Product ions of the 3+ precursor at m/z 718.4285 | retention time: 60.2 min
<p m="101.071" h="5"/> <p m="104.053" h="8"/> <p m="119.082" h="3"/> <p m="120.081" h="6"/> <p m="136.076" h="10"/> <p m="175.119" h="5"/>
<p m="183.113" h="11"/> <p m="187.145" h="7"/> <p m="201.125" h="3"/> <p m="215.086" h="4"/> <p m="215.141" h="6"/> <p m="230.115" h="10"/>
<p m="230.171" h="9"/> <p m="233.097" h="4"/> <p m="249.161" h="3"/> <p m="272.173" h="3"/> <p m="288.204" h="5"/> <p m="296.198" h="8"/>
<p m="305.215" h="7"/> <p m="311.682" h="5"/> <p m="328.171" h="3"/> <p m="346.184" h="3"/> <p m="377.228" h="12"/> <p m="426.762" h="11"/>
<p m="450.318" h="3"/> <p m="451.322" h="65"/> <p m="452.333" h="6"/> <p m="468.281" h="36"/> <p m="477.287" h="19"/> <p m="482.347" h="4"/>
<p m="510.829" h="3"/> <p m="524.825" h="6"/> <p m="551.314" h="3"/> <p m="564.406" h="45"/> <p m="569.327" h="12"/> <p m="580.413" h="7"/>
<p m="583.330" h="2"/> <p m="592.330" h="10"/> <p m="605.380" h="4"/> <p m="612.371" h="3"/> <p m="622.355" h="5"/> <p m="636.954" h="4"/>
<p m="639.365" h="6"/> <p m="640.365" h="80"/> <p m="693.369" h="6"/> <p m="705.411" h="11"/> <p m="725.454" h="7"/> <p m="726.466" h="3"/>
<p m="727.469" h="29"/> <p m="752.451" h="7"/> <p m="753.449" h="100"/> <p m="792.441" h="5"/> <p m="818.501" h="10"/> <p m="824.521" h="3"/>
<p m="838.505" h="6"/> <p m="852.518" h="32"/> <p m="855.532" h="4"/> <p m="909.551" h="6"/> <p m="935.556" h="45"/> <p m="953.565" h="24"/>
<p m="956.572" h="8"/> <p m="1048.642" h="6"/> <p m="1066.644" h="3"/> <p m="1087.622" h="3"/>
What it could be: {"(tmtpro)-YTALVTLMTQYIK(tmtpro)": 0.99}
PTMs: a TMTpro tag on the N-terminus and a TMTpro tag on K13
Formula: C88[13C]14H167N17[15N]4O26S
Calculated mass: 2152.2463 Da
Intensity explained: 75%
Bond coverage: 12 of 12
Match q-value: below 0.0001
Peak labels: 101.071: immonium Q; 104.053: immonium M; 136.076: immonium Y; 183.113: VT-H2O internal; 187.145: TL-CO internal; 201.125: VT internal; 215.086: MT-H2O internal; 215.141: TL internal; 230.115: TQ internal; 233.097: MT internal; 305.215: cleaved tag; 451.322: y1; 468.281: b1; 551.314: b2-H2O; 564.406: y2; 569.327: b2; 612.371: a3; 622.355: b3-H2O; 640.365: b3; 725.454: a4; 727.469: y3; 753.449: b4; 824.521: a5; 838.505: y4-NH3; 852.518: b5; 855.532: y4; 935.556: b6-H2O; 953.565: b6; 956.572: y5; 1048.642: b7-H2O; 1066.644: b7; 1087.622: y6
Looks chimeric with: (tmtpro)-ATDLLLDDSLVSLFGNR (3+), giving 175.119: y1; 346.184: y3; 592.330: b3; 693.369: y6; 705.411: b4; 792.441: y7; 818.501: b5

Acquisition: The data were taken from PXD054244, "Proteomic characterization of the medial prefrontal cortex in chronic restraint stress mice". The sample under study is from Mus musculus. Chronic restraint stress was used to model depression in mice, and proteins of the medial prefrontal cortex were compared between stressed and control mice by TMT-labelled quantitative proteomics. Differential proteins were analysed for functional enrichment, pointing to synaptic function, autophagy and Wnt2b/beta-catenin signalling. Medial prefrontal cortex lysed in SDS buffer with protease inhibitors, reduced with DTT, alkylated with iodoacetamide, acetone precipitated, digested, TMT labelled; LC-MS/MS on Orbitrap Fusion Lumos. Sample conditions: material: medial prefrontal cortex. Peptides were generated by digestion with trypsin. Instrument: Orbitrap Fusion Lumos.